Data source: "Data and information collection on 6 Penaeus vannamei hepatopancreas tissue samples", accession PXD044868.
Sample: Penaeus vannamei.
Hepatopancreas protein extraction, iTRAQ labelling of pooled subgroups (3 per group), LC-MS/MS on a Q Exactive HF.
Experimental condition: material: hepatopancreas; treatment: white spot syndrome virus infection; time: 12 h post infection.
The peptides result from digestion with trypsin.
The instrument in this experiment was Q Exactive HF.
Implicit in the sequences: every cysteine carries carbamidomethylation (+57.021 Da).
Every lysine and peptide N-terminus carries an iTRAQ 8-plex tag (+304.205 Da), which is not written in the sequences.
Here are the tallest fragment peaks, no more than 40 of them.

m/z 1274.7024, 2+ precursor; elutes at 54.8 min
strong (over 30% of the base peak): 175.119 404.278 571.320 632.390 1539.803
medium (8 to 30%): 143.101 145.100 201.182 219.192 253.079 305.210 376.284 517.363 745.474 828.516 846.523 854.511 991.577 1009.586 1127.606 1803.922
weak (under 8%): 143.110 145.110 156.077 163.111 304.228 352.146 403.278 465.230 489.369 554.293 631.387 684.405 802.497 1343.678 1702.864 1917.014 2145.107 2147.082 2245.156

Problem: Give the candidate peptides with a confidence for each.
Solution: VIDITYPVSEGSEGLIPALDR
Assignment confidence: 0.99
Could also be: nothing close

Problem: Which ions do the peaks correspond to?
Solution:
175.119,y1
571.320,y5
684.405,y6
854.511,y8
1127.606,y11
1343.678,y13
1539.803,y15
1702.864,y16
1803.922,y17
2145.107,y20
404.278,b1
517.363,b2
632.390,b3
745.474,b4
846.523,b5
1009.586,b6
554.293,y5-NH3
828.516,b5-H2O
991.577,b6-H2O
376.284,a1
489.369,a2